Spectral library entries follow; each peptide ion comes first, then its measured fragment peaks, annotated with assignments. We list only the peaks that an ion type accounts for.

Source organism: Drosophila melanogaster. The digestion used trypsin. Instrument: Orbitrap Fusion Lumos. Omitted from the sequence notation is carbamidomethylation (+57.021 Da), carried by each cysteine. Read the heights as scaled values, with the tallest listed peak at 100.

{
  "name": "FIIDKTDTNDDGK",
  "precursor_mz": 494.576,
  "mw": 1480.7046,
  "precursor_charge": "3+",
  "ions": [[129.101, 19, "y1-18"], [147.112, 8, "y1"], [204.134, 10, "y2"], [229.118, 8, "int(ID)"], [233.164, 49, "a2"], [497.220, 19, "y9^2+"], [554.736, 24, "y10^2+"], [764.308, 23, "y7"], [865.355, 38, "y8"], [1221.560, 100, "y11"]]
}
Posterior probability: 99%

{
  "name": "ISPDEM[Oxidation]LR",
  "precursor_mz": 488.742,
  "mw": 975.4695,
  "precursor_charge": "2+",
  "ions": [[173.130, 8, "a2"], [175.119, 5, "y1"], [201.125, 10, "b2"], [213.090, 4, "int(PD)"], [432.206, 6, "y7^2+"], [564.280, 9, "y4"], [679.314, 16, "y5"], [776.372, 100, "y6"], [863.406, 9, "y7"]]
}
Posterior probability: 99%

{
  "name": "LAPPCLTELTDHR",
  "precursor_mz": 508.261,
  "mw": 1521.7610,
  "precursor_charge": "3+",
  "ions": [[157.133, 8, "a2"], [175.119, 10, "y1"], [185.127, 6, "b2"], [312.178, 21, "y2"], [528.255, 10, "y4"], [621.297, 13, "y10^2+"], [641.325, 9, "y5"], [698.320, 13, "int(PPCLTE)"], [1338.645, 100, "y11"]]
}
Posterior probability: 99%

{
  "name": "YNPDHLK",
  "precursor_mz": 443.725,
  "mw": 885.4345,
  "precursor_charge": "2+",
  "ions": [[110.070, 5, "H immonium"], [129.101, 7, "y1-18"], [130.085, 3, "y1-17"], [136.074, 67, "Y immonium"], [147.111, 4, "y1"], [250.117, 7, "a2"], [251.148, 6, "int(HL)"], [253.092, 4, "int(DH)"], [260.195, 3, "y2"], [261.085, 12, "b2-17"], [278.112, 17, "b2"], [305.171, 9, "y5^2+"], [350.145, 20, "int(PDH)"], [353.679, 2, "y6-17^2+"], [379.246, 3, "y3-18"], [397.255, 16, "y3"], [463.230, 20, "int(PDHL)"], [512.278, 6, "y4"], [591.322, 11, "y5-18"], [609.334, 100, "y5"], [706.350, 5, "y6-17"], [723.380, 19, "y6"]]
}
Posterior probability: 99%

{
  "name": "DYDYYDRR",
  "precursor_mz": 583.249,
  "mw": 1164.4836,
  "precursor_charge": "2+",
  "ions": [[136.075, 1, "Y immonium"], [175.117, 3, "y1"], [251.101, 6, "a2"], [279.098, 2, "b2"], [331.219, 7, "y2"], [394.121, 5, "b3"], [442.160, 1, "int(YDY)"], [574.731, 2, "prec-17^2+"], [755.344, 3, "y5-17"], [772.367, 19, "y5"], [870.360, 4, "y6-17"], [1050.457, 27, "y7"], [1165.483, 100, "prec"]]
}
Posterior probability: 98%